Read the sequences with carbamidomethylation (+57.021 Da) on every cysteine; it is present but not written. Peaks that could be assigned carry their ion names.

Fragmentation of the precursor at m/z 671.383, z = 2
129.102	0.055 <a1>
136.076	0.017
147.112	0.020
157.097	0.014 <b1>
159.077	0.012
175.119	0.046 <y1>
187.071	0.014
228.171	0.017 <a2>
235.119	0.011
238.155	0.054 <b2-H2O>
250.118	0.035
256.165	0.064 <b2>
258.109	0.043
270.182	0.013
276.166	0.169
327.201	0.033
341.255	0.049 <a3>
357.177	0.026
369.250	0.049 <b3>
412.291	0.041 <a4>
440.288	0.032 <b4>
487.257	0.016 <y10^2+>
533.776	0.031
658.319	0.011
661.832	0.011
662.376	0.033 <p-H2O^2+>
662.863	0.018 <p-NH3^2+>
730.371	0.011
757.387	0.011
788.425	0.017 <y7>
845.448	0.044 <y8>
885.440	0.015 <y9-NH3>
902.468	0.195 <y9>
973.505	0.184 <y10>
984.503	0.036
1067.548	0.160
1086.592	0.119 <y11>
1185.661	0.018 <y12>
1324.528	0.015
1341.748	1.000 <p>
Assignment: [Formyl]-KVLAGGGEEAVKR (leaning, 75%); or K[Formyl]VLAGGGEEAVKR (doubtful, 10%)
These differ only in where the modification sits.
Precursor neutral mass: 1340.751 Da

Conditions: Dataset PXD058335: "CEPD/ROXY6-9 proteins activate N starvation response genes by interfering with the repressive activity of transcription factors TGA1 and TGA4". The analysed material came from Arabidopsis thaliana. Enzyme: trypsin. Analysis was carried out on Q Exactive HF. Peaks come from MaxQuant's processed lists, in which most multiply charged fragments are given as 1+.